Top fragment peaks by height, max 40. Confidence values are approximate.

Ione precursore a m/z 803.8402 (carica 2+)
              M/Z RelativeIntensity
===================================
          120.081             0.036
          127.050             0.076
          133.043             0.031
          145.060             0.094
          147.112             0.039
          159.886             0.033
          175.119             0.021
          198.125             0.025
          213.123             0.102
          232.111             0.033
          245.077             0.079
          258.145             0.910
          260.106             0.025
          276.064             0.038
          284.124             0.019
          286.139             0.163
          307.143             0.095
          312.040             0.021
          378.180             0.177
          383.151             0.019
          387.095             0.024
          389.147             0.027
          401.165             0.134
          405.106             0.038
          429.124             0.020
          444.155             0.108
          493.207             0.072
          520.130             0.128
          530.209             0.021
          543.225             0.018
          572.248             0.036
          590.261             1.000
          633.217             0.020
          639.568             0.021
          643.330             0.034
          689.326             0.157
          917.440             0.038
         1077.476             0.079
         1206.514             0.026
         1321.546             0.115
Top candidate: [+57.0215]-DIDEC[+57.0215]DIVPDAC[+57.0215]K
Chance of being right: 0.60
Close rivals: D[+57.0215]IDEC[+57.0215]DIVPDAC[+57.0215]K (prob. 0.15)
The peaks do not settle the modification site.
Annotation for the leading candidate:
m/z 133.043: immonium C(cam)
m/z 145.060: a1
m/z 147.112: y1
m/z 245.077: internal DE
m/z 258.145: a2
m/z 276.064: internal C[+57.0215]D
m/z 284.124: internal PDA
m/z 286.139: b2
m/z 307.143: y2
m/z 378.180: y3
m/z 383.151: b3-H2O
m/z 387.095: internal DEC[+57.0215]-H2O
m/z 389.147: internal C[+57.0215]DI
m/z 401.165: b3
m/z 405.106: internal DEC[+57.0215]
m/z 444.155: internal PDAC[+57.0215]
m/z 493.207: y4
m/z 520.130: internal DEC[+57.0215]D
m/z 530.209: b4
m/z 572.248: y5-H2O
m/z 590.261: y5
m/z 689.326: y6
m/z 917.440: y8
m/z 1077.476: y9
m/z 1206.514: y10
m/z 1321.546: y11

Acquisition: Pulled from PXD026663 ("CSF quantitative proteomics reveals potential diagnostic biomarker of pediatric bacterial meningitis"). Species of origin: Homo sapiens. Label-free proteomics of cerebrospinal fluid from children with bacterial meningitis, viral meningitis and non-infected hospital controls. The aim is to find proteins that distinguish bacterial meningitis from the other groups as diagnostic biomarkers. The sample: material: cerebrospinal fluid. Digested with trypsin. Instrument | Q Exactive. Where isotope peaks gave a fragment's charge, it was converted to its singly charged m/z.